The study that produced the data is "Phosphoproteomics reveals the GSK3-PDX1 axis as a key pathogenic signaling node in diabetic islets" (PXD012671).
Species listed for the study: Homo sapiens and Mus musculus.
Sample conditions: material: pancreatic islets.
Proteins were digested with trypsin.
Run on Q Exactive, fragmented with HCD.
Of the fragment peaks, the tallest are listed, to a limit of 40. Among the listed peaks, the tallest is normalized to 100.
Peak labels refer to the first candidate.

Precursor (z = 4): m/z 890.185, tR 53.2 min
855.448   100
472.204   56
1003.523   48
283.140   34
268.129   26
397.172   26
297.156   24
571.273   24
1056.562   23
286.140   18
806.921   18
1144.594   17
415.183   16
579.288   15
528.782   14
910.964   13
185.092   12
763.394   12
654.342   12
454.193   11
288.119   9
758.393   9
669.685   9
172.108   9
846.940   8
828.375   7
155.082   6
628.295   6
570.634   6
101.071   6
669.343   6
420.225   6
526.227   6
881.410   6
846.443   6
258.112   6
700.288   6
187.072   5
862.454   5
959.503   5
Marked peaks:
862.454,y7
959.503,y8 +P
1056.562,y9 +P
528.782,y9^2
758.393,y13^2
806.921,y14^2 +P
855.448,y15^2 +P
570.634,y15^3
1003.523,y18^2 +PAQ
1144.594,y21^2 +PGQ
763.394,y21^3
185.092,b2 +[Acetyl]-AA
286.140,b3 +T
415.183,b4 +E
472.204,b5 +G
571.273,b6 +V
628.295,b7 +G
828.375,b9 +EA
846.940,y15-17^2
910.964,y16-17^2
268.129,b3-18
397.172,b4-18
454.193,b5-18
155.082,internal PG
187.072,internal EG
283.140,internal PGQ
288.119,internal TEG
297.156,internal QPA
420.225,internal QPPP
579.288,internal PPQQQ
101.071,immonium Q
Top candidate: [Acetyl]-AATEGVGEAAQGGEPGQPAQPPPQPHPPPPQQQHK
Certainty: probable
Other contenders: none in contention
Modified residues: acetylation on the N-terminus | Molecular formula: C154H233N47O51 | Monoisotopic mass: 3556.7084 Da | Bonds covered: 15 of 34 | Protein: Protein farnesyltransferase/geranylgeranyltransferase type-1 subunit alpha (FNTA, P49354) | Residues: 2-36 | Precursor neutral mass: 3556.711 Da | Stretches of unproven order: A1-A2, E8-A9, A10-E14, P15-Q17, P18-Q20, P23-H26, P29-K35